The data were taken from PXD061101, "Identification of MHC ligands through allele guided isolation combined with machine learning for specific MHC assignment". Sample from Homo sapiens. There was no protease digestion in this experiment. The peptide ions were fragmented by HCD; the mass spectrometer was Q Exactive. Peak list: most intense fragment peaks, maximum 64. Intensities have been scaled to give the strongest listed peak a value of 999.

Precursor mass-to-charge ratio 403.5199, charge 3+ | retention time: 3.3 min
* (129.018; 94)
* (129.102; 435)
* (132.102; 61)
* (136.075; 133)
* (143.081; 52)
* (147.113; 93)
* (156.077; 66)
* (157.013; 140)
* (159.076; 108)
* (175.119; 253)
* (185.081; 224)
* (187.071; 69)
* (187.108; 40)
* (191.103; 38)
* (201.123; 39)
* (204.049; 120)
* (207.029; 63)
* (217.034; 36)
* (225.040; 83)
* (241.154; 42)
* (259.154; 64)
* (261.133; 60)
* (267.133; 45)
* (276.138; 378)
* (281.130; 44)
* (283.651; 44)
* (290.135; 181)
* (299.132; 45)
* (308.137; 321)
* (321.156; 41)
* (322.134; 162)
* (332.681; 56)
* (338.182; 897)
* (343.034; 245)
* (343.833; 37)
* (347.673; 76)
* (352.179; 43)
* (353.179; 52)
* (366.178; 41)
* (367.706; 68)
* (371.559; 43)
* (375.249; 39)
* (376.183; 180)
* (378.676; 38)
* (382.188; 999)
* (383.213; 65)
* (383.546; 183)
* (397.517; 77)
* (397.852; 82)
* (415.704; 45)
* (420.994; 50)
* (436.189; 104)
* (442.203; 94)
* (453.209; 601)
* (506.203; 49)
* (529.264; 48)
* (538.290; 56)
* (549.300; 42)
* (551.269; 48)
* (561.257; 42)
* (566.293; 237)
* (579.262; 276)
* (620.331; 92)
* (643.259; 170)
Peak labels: {"y1": 175.119, "y2": 338.182, "y3": 453.209, "y4": 566.293, "y4++": 283.651, "y5++": 352.179, "y8++": 561.257, "b4": 506.203, "b5": 643.259, "b5++": 322.134, "b6++": 378.676, "b7++": 436.189, "y2-NH3": 321.156, "y8-CH4SO++": 529.264, "b4-CH4SO": 442.203, "b5-CH4SO": 579.262, "p-CH4SO+++": 382.188, "p-H2O+++": 397.517, "internal DHI": 366.178, "imm(Y)": 136.075, "p-H2O+++ M+1": 397.852}
Call: SM[+15.9949]RDHIDYR (almost certain)
Calculated mass: 1207.5404 Da | Precursor error: -2.1 ppm | Explained intensity: 51% | Bond coverage: 6 of 8 | From protein: Target of EGR1 protein 1 (TOE1, Q96GM8) | Location: 276-284 | Taxon: Homo sapiens | Precursor neutral mass: 1207.538 Da